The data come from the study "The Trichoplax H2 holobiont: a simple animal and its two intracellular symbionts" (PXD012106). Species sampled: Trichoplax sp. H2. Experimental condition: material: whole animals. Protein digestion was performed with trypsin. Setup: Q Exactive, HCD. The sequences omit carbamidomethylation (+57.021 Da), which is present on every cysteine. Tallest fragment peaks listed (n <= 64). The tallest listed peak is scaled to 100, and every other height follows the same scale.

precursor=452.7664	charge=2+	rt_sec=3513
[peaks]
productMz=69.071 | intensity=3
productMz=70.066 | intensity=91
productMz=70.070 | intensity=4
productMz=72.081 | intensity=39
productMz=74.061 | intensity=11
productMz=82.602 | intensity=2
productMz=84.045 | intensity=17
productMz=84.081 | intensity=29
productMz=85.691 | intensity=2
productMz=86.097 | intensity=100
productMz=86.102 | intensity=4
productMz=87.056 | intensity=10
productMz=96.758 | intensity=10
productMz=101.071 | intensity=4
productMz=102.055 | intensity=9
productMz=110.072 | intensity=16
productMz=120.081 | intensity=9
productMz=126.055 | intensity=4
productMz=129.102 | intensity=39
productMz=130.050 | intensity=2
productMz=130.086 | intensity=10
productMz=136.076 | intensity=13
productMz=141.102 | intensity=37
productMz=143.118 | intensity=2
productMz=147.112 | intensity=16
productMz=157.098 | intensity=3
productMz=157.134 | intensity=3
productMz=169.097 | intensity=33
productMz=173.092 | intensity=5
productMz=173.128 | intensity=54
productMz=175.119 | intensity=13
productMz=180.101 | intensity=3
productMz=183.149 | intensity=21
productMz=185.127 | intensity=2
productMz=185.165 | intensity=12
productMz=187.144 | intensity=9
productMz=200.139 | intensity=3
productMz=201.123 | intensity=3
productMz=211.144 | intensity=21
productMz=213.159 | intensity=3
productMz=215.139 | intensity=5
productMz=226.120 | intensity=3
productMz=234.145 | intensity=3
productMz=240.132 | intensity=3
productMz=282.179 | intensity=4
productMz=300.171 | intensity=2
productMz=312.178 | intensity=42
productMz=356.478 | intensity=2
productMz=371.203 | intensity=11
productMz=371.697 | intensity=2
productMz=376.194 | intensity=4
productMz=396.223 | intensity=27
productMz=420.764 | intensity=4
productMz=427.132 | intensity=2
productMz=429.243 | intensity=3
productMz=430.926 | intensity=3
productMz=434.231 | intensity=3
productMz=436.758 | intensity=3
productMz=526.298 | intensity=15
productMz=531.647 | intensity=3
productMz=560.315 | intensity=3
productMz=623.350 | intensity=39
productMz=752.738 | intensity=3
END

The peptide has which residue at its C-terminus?
K (lysine).

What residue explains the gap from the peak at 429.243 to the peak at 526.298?
The observed gap, 97.055, agrees with the residue mass of proline (P), 97.053.

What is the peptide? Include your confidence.
1) LPAPPPGQK | 99%

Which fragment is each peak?
70.066 imm. P, 84.045 imm. Q-NH3, 84.081 imm. K-NH3, 86.097 imm. L/I, 101.071 imm. Q, 129.102 y1-H2O, 130.086 y1-NH3, 141.102 int(PA-CO), 147.112 y1, 169.097 int(PA), 183.149 a2, 211.144 b2, 282.179 b3, 312.178 y6++, 396.223 y8++, 429.243 y4, 526.298 y5, 623.350 y6